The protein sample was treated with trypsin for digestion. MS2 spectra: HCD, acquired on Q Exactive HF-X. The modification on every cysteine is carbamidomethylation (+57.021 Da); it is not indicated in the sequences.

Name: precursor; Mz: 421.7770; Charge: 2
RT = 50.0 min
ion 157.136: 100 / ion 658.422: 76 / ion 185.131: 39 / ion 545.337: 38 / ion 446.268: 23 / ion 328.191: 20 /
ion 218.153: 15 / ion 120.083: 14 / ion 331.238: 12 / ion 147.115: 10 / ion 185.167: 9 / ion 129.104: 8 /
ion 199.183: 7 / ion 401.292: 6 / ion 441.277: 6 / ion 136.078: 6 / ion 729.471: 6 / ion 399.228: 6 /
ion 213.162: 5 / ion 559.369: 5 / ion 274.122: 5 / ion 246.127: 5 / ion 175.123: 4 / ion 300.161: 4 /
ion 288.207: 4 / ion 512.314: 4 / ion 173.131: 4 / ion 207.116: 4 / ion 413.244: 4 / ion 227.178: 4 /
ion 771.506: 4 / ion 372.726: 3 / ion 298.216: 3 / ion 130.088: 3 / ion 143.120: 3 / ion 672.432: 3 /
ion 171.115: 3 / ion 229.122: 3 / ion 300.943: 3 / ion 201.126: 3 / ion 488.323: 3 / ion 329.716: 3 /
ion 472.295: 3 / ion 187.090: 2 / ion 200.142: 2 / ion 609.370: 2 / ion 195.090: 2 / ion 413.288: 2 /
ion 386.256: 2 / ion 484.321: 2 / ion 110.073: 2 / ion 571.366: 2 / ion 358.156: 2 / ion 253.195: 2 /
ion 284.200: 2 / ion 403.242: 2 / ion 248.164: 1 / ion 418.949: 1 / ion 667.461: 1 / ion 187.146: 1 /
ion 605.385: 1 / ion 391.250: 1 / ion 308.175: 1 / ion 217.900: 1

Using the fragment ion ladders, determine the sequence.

Since the precursor at m/z 421.7770 has charge 2+, its neutral mass is 841.539 Da.

The y series is read from the C-terminus and starts from water plus a proton (19.018):
y1 147.115: +128.097 = K
y2 218.153: +71.038 = A
y3 331.238: +113.085 = L/I
y4 446.268: +115.030 = D
y5 545.337: +99.069 = V
y6 658.422: +113.085 = L/I
y7 771.506: +113.084 = L/I
Step from the final y ion to the whole peptide (MH+): 71.04 = A

We read the b series from the N-terminus, starting from a proton (1.007):
b2 185.131: +184.124 = tentatively A + L/I, order unknown
b3 298.216: +113.085 = L/I
b5 512.314: +214.098 = tentatively D + V, order unknown
Delta mass, final b ion to full peptide (MH+ minus water): 312.22 = maybe R + R

matched_peptide = ALLVDLAK; calculated_mass = 841.527 Da. The mass differences alone cannot distinguish L from I.

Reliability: 0.99
Explained peaks:
129.104,y1-H2O
130.088,y1-NH3
147.115,y1
157.136,a2
185.131,b2
185.167,LV-CO internal
199.183,LL-CO internal
200.142,y2-H2O
201.126,y2-NH3
213.162,LV internal
218.153,y2
227.178,LL internal
229.122,DL internal
298.216,b3
300.161,DLA internal
328.191,LVD internal
329.716,y6^2
331.238,y3
386.256,y7^2
399.228,VDLA internal
441.277,LLVD internal
446.268,y4
484.321,a5
512.314,b5
545.337,y5
658.422,y6
771.506,y7